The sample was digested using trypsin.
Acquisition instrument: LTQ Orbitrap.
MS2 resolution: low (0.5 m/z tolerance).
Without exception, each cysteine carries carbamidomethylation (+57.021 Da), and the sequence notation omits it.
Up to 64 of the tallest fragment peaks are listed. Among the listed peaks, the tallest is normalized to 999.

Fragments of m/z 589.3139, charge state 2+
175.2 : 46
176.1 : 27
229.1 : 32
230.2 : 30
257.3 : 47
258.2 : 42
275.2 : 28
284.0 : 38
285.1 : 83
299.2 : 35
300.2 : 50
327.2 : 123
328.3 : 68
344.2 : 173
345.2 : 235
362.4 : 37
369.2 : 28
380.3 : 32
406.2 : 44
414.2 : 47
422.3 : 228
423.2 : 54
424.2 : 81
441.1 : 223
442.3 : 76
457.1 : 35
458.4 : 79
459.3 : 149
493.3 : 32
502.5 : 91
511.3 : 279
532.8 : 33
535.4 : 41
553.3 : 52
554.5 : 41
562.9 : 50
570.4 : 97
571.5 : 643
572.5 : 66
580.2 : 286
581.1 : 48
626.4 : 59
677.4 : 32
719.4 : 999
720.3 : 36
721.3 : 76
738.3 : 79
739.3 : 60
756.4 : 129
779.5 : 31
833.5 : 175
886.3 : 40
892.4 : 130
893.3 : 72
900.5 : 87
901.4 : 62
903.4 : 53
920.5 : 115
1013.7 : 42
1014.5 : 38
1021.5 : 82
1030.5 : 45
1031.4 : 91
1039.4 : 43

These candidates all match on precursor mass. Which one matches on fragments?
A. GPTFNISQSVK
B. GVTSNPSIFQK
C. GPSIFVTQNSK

B; GVTSNPSIFQK.

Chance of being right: 0.99
Matched peaks:
mz,ion
275.2,y2
422.3,y3
535.4,y4
719.4,y6
833.5,y7
920.5,y8
1021.5,y9
511.3,y9++
345.2,b4
459.3,b5
756.4,b8
1031.4,b10
502.5,y9-H2O++
327.2,b4-H2O
626.4,b7-NH3
580.2,p-H2O++
423.2,y3 M+1
720.3,y6 M+1